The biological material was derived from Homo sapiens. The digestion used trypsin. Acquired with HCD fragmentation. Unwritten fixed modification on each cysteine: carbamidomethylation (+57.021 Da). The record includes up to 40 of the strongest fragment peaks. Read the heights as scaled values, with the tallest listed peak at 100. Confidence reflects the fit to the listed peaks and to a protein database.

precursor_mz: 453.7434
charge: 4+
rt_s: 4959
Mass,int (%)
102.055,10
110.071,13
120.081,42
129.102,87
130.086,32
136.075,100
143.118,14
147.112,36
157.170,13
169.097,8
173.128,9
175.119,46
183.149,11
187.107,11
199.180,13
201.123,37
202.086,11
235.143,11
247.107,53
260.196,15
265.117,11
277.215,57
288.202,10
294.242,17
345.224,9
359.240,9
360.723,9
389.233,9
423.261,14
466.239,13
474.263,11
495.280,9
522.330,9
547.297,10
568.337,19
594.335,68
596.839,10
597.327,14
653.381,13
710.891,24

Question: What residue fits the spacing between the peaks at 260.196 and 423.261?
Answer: The observed gap, 163.065, agrees with the residue mass of tyrosine (Y), 163.063.

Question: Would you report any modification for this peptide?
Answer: No.

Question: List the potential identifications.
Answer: EYVDLEREAGKVYLK
Posterior probability: 99%

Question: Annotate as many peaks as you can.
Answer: 136.075 immonium Y, 129.102 y1-H2O, 147.112 y1, 130.086 y1-NH3, 710.891 y12^2+, 260.196 y2, 423.261 y3, 653.381 y11^2+, 265.117 a2, 474.263 y12^3+, 596.839 y10^2+, 102.055 a1, 522.330 y4